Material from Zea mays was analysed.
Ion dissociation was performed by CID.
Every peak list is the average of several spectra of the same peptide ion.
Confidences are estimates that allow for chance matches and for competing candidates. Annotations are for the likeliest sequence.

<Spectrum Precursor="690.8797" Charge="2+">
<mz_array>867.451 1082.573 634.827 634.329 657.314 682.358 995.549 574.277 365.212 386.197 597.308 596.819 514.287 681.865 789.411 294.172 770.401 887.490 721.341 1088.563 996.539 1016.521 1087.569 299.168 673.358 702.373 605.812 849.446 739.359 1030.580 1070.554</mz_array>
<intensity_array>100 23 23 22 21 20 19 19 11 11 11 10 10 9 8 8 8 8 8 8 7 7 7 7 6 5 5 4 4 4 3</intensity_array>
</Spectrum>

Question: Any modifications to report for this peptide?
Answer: No, there is none to report.

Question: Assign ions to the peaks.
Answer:
294.172	y2+
299.168	b3+
365.212	y3+
386.197	b4+
514.287	b5+
574.277	PIYEA internal
596.819	y10-H2O++
597.308	y10-NH3++
605.812	y10++
634.329	y11++
634.827	y11++ iso1
657.314	y5+
681.865	prec-H2O++
682.358	prec-NH3++
721.341	PIYEAF internal
770.401	y6+
849.446	y7-H2O+
867.451	y7+
887.490	b8+
995.549	y8+
996.539	y8+ iso1
1016.521	b9+
1070.554	b10-NH3+
1082.573	y9+
1087.569	b10+
1088.563	b10+ iso1

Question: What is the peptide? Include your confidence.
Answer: {"LGQSKPIYEAFK": "very strong, 99%"}

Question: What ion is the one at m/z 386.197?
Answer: Assignment for m/z 386.197: b4+, i.e. the first 4 residues (LGQS), charge 1+.

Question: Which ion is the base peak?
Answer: m/z 867.451 is due to y7+, that is, the last 7 residues (PIYEAFK), charge 1+.